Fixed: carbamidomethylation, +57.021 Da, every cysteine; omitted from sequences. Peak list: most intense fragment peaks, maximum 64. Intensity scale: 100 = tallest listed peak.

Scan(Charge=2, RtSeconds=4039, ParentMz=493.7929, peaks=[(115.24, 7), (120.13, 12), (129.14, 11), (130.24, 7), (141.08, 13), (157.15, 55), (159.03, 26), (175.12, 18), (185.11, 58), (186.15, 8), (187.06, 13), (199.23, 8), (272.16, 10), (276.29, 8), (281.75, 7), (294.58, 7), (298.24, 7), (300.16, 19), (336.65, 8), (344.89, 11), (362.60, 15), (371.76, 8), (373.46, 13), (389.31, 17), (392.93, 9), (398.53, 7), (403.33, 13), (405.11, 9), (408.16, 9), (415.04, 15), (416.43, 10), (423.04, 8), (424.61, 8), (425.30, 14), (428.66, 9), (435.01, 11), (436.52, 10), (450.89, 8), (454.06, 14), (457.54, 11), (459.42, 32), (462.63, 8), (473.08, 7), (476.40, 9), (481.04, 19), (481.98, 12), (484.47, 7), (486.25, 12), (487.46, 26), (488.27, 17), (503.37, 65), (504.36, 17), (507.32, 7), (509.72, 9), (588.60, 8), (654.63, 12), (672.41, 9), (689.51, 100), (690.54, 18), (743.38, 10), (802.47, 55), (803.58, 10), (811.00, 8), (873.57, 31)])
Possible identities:
1) IALWNLTR: 99%
Formula: C46H75N13O11
Monoisotopic mass: 985.5709 Da
Matched intensity: 48%
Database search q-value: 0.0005
From protein: Protein nucleotidyltransferase YdiU (ydiU, A9W9J2)
Residues: 292-299
Protein's organism: Methylorubrum extorquens
Precursor neutral mass: 985.571 Da
Order not fixed by the main ion series: none
Peaks accounted for: 689.51 is y5 | 503.37 is y4 | 185.11 is b2 | 157.15 is a2 | 802.47 is y6 | 873.57 is y7 | 159.03 is immonium W | 690.54 is y5 M+1 | 175.12 is y1 | 504.36 is y4 M+1 | 389.31 is y3 | 803.58 is y6 M+1 | 672.41 is y5-NH3 | 276.29 is y2 | 298.24 is b3 | 484.47 is b4

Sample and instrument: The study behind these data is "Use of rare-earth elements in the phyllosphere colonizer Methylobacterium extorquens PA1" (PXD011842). Sample source (organism): Methylorubrum extorquens PA1. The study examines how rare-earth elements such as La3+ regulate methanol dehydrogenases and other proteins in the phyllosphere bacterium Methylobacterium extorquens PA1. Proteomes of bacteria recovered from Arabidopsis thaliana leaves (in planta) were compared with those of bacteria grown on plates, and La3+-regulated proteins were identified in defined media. The sample: strain: PA1; material: bacterial cells; setting: in planta (Arabidopsis thaliana phyllosphere). The protease here was trypsin. The peptide ions were fragmented by HCD; the mass spectrometer was Orbitrap Fusion. Fragment tolerance: 0.5 m/z.